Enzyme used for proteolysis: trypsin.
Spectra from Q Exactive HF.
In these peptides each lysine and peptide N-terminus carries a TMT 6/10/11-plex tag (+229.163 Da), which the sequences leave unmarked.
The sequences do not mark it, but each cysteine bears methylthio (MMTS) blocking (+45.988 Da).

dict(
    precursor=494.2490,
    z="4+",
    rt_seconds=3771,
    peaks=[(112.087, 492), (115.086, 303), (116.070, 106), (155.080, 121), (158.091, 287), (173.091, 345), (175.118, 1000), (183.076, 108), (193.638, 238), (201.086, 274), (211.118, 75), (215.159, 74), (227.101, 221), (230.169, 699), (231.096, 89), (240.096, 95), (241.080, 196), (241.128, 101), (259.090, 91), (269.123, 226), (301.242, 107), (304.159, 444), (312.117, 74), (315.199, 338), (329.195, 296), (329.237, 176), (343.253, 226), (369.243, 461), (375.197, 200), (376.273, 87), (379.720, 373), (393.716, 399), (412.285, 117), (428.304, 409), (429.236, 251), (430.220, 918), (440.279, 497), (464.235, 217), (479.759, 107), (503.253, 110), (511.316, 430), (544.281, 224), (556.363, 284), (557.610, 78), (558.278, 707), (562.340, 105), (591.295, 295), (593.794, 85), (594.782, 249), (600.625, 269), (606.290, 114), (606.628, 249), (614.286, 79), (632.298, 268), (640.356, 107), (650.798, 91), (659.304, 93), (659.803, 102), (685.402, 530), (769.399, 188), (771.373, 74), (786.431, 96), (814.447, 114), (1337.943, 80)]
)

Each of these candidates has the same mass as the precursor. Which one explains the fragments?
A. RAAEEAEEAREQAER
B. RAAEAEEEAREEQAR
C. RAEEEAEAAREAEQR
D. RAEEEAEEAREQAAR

A

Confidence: 0.99
Ions assigned: 175.118 [y1], 430.220 [y7^2+], 558.278 [b8^2+], 230.169 [tag ion], 440.279 [b2-NH3], 112.087 [imm. R-NH3], 304.159 [y2], 511.316 [b3-NH3], 393.716 [b5^2+], 173.091 [int. AE-CO], 329.195 [b4^2+], 158.091 [y1-NH3], 201.086 [int. AE], 600.625 [b14^3+], 632.298 [y5], 429.236 [b6^2+], 594.782 [y10^2+], 193.638 [b1^2+], 375.197 [y3], 241.080 [int. EE-H2O], 769.399 [b5-NH3], 503.253 [y4], 183.076 [int. AE-H2O], 640.356 [b4-NH3], 659.803 [y11^2+ 13C], 786.431 [b5], 659.304 [y11^2+], 259.090 [int. EE], 231.096 [int. EE-CO], 593.794 [b9^2+], 614.286 [y5-H2O], 557.610 [b13^3+], 771.373 [y6-NH3]